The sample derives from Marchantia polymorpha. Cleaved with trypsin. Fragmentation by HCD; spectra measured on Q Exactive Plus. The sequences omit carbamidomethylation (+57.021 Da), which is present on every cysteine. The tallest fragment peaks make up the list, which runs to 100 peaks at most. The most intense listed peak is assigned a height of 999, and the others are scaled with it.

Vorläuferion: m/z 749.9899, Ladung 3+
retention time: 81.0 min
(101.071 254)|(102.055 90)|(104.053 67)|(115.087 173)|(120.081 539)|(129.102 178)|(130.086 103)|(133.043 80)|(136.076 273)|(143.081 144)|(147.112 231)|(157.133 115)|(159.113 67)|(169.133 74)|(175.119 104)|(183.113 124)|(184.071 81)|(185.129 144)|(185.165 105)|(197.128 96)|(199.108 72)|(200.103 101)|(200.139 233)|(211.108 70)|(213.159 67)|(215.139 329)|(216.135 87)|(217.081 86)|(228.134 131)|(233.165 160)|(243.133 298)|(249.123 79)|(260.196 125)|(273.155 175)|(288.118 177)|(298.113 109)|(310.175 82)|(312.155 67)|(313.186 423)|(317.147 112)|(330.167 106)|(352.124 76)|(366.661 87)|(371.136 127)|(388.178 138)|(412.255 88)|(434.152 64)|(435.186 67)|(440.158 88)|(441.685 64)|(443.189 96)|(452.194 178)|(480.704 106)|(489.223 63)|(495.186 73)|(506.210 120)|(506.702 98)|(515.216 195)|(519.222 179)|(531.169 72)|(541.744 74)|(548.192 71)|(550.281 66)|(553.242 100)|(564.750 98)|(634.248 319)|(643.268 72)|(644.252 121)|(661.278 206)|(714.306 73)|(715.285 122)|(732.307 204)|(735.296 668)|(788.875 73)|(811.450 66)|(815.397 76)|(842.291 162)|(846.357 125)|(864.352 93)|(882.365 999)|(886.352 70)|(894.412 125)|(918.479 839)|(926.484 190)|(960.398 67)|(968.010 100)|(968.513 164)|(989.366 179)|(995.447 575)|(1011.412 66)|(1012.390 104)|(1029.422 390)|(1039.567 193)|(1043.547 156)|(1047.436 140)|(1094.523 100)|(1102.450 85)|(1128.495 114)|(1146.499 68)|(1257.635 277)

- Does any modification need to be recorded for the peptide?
  Yes, it bears oxidation on M16.

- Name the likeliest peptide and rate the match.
  QVCCIANGGSVLFTDM[Oxidation]DGCK, probability 99%

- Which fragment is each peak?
  imm F 120.081; b10-H2O 1029.422; a1 101.071; a2 200.139; y1 147.112; b5 661.278; b6 732.307; y8 989.366; y1-H2O 129.102; y7 842.291; b10 1047.436; b2 228.134; b7 846.357; b6-NH3 715.285; b5-NH3 644.252; b11-H2O 1128.495; y1-NH3 130.086; y9 1102.450; imm C(cam) 133.043; y8²⁺ 495.186; b6-H2O 714.306; b5-H2O 643.268; b4-NH3 531.169; b4 548.192; b8-NH3 886.352; b2-NH3 211.108; b11 1146.499; imm M 104.053; b9 960.398; int(CCI) 434.152

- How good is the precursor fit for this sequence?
  Since the calculated m/z is 749.9882, the error works out to +2.2 ppm.